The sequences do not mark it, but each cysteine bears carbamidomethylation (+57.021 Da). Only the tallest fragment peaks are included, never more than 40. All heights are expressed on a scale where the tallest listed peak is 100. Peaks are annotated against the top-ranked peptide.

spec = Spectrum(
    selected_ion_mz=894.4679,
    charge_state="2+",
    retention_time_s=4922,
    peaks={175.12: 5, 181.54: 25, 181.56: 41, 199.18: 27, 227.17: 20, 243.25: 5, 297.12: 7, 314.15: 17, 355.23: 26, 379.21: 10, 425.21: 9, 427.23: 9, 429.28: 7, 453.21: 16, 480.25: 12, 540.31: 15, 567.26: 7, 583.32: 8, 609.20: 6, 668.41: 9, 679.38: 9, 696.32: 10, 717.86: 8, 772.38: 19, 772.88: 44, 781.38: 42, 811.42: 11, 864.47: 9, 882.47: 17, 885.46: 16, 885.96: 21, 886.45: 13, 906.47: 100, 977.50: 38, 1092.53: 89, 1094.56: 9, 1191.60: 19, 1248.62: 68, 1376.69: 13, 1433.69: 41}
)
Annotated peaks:
* 175.12 = y(1)+
* 379.21 = y(3)+
* 480.25 = y(4)+
* 906.47 = y(8)+
* 977.50 = y(9)+
* 1092.53 = y(10)+
* 1191.60 = y(11)+
* 1248.62 = y(12)+
* 1433.69 = y(14)+
* 781.38 = y(15)++
* 227.17 = b(2)+
* 355.23 = b(3)+
* 540.31 = b(5)+
* 882.47 = b(9)+
* 772.38 = y(15)-H2O++
* 199.18 = a(2)+
* 885.46 = parent-H2O++
* 314.15 = int QGQ
* 427.23 = int IQGQ
* 885.96 = parent-H2O++ iso1
Best hit: IIQGQGVDAPLSETGFR
Match confidence: 99%
Theoretical neutral mass: 1786.9214 Da; Explained intensity: 70%; Cleavages seen: 10 of 16; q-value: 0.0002; Protein: Fructose-2,6-bisphosphatase TIGAR (Tigar, Q8BZA9)

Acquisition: The sample material stems from Mus musculus. Proteins were digested with trypsin. Acquired on LTQ Orbitrap Elite with HCD.